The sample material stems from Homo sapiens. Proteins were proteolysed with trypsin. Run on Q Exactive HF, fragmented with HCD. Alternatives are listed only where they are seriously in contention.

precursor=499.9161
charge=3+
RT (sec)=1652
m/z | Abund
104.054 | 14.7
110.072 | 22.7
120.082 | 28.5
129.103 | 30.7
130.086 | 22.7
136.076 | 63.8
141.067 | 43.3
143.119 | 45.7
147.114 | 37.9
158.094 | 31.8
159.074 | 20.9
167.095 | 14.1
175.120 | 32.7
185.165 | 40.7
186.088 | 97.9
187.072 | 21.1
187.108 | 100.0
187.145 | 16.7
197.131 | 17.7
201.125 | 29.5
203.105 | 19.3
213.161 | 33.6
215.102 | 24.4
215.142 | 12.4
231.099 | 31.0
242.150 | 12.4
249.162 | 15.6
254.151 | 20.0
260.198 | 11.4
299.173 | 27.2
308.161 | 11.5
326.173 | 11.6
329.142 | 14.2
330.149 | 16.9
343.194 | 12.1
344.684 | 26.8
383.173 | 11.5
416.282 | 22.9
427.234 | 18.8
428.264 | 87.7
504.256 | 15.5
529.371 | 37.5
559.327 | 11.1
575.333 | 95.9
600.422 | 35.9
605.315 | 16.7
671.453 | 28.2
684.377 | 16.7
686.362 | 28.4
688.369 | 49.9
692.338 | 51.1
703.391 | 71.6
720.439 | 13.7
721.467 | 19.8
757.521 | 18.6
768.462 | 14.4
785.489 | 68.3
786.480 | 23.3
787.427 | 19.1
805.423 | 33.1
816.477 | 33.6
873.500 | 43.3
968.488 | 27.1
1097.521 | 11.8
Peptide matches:
1) ADLTEYLSTH[+57.0215]YK (confidence 75%)
Ions assigned:
ion	m/z
Imm-H	110.072
y1-H2O	129.103
y1-NH3	130.086
Imm-Y	136.076
y1	147.114
a2	159.074
b2	187.072
y3	504.256
y4	605.315
y5	692.338
y6	805.423
y7	968.488
y8	1097.521